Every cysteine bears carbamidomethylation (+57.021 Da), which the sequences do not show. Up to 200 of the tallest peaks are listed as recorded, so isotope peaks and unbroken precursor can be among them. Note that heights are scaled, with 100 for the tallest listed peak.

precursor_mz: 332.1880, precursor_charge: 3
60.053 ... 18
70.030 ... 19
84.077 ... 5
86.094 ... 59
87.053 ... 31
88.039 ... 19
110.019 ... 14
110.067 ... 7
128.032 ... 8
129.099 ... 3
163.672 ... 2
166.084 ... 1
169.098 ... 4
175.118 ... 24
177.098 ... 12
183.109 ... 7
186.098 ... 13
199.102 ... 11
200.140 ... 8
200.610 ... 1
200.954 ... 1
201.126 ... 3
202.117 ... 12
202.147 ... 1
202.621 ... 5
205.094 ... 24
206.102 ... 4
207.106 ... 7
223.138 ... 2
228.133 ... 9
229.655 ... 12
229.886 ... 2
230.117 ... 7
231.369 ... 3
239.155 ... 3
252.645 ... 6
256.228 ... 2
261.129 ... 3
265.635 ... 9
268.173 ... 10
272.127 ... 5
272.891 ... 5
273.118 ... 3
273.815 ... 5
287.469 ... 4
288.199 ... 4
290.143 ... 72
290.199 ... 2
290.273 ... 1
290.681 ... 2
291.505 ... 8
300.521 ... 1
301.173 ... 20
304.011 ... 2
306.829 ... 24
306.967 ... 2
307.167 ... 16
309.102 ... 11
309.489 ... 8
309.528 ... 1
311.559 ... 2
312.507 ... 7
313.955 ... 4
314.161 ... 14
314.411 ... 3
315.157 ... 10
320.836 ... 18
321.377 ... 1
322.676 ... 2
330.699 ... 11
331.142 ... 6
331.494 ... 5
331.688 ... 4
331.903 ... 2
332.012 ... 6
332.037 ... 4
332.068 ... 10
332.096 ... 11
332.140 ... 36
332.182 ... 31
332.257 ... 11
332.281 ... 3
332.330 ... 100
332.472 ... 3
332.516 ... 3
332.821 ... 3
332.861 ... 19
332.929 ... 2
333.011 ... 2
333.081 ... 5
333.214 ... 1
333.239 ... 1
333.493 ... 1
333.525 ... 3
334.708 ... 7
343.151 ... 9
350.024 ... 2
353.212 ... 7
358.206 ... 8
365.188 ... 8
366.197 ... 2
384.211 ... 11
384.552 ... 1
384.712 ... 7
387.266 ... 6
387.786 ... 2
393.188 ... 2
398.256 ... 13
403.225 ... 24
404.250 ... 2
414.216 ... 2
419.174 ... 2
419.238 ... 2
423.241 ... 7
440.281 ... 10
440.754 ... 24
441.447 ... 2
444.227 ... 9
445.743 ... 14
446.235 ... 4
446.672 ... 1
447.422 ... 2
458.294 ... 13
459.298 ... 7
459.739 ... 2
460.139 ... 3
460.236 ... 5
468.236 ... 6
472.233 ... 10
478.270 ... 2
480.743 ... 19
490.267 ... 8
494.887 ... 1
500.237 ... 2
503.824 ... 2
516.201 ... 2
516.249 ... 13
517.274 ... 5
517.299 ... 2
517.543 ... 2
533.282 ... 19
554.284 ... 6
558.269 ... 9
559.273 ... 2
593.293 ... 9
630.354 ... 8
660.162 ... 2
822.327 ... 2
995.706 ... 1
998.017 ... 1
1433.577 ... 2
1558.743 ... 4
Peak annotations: {"175.118": "y1", "290.143": "y2", "403.225": "y3", "202.117": "y3++", "517.274": "y4", "630.354": "y5", "384.211": "y6++", "440.754": "y7++", "228.133": "b2", "365.188": "b3", "478.270": "b4", "353.212": "b6++", "273.118": "y2-NH3", "500.237": "y4-NH3", "307.167": "y5-NH3++", "200.140": "a2", "332.182": "p+++", "86.094": "imm(L/I)", "88.039": "imm(D)", "202.621": "y3++ iso1", "384.712": "y6++ iso1"}
Top candidate: NLHLNLDR [99%]
Modifications: none
Cleavages seen: 7 of 7
Protein: RNA-binding protein 8A (L484_015324, W9RID6)
Residues the ladder does not order: none

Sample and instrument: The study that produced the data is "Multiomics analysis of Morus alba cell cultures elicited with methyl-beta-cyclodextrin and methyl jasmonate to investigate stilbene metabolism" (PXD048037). The sample material stems from Morus alba. Experimental condition: material: suspension culture cells; extract: total protein, phenol extraction, tryptic digest; time: 72 h. Protease: trypsin. Fragmentation by CID; spectra measured on 6550 iFunnel Q-TOF LC/MS.